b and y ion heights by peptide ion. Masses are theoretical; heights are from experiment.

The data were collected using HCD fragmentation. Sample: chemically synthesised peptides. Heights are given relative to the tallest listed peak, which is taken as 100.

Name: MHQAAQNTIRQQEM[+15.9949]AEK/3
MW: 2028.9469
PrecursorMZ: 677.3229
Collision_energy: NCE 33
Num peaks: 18
147.1128 15 y1
269.1067 100 b2
276.1554 5 y2
347.1925 8 y3
397.1653 24 b3
468.2024 4 b4
494.2279 3 y4
539.2395 3 b5
682.3354 3 y11^2
746.3646 7 y12^2
768.8704 4 b13^2
781.8832 8 y13^2
817.4017 33 y14^2
842.3881 4 b14^2
877.9067 5 b15^2
879.3876 3 y7
881.4310 40 y15^2
942.4280 3 b16^2

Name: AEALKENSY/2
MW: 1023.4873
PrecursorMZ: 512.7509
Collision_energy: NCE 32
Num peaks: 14
182.0812 37 y1
201.0870 100 b2
269.1132 17 y2
272.1241 33 b3
383.1561 2 y3
385.2082 5 b4
512.1987 2 y4
640.2937 35 y5
642.3457 5 b6
753.3777 21 y6
756.3887 7 b7
824.4149 55 y7
843.4207 7 b8
953.4575 3 y8

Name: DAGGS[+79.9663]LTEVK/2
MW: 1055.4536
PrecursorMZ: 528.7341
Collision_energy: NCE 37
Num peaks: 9
147.1128 100 y1
187.0713 93 b2
244.0928 20 b3
246.1812 69 y2
375.2238 25 y3
476.2715 70 y4
589.3555 21 y5
756.3539 7 y6
870.3969 18 y8

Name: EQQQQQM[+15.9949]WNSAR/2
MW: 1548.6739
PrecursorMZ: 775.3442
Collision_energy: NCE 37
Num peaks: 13
175.1190 57 y1
246.1561 30 y2
258.1085 32 b2
333.1881 62 y3
386.1670 11 b3
447.2310 85 y4
514.2256 6 b4
633.3104 100 y5
780.3458 34 y6
908.4043 26 y7
1036.4629 28 y8
1164.5215 13 y9
1292.5801 6 y10

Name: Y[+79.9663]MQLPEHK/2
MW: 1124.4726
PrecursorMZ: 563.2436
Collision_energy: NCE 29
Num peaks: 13
147.1128 10 y1
284.1717 21 y2
375.0774 27 b2
376.2085 3 y6^2
413.2143 4 y3
441.7287 8 y7^2
503.1360 30 b3
510.2671 100 y4
616.2201 11 b4
623.3511 39 y5
751.4097 22 y6
882.4502 4 y7
979.3743 3 b7

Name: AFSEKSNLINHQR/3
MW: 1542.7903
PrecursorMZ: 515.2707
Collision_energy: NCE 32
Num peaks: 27
175.1190 14 y1
219.1128 26 b2
220.6219 7 y3^2
277.6433 10 y4^2
303.1775 19 y2
306.1448 4 b3
334.1854 6 y5^2
382.6823 2 b7^2
390.7274 3 y6^2
435.1874 1 b4
439.2243 2 b8^2
440.2365 28 y3
447.7488 2 y7^2
491.2649 12 y8^2
554.2794 100 y4
563.2824 2 b5
619.8336 12 y10^2
663.3497 82 y11^2
667.3634 31 y5
736.8839 11 y12^2
764.3574 12 b7
780.4475 7 y6
877.4414 15 b8
894.4904 8 y7
981.5225 19 y8
990.5255 1 b9
1109.6174 2 y9

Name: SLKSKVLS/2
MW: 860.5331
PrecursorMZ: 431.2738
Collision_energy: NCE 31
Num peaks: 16
106.0499 16 y1
201.1234 48 b2
219.1339 46 y2
318.2024 3 y3
322.2105 19 b6^2
329.2183 25 b3
331.2158 43 y6^2
378.7525 33 b7^2
387.7578 16 y7^2
416.2504 13 b4
446.2973 11 y4
533.3293 61 y5
544.3453 25 b5
643.4138 50 b6
661.4243 100 y6
756.4978 6 b7

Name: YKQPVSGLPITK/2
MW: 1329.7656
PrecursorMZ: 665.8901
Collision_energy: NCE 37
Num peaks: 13
147.1128 7 y1
248.1605 35 y2
292.1656 43 b2
361.2445 3 y3
420.2242 55 b3
458.2973 100 y4
571.3813 3 y5
628.4028 9 y6
715.4349 21 y7
814.5033 6 y8
873.4828 2 b8
911.5560 42 y9
1039.6146 2 y10

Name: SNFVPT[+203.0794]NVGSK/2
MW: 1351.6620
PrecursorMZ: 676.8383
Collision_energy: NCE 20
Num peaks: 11
202.0822 18 b2
291.1663 1 y3
349.1506 63 b3
448.2191 60 b4
453.2324 4 y7^2
502.7666 1 y8^2
504.2776 1 y5
576.3008 4 y9^2
905.4575 100 y7
1004.5259 16 y8
1151.5942 6 y9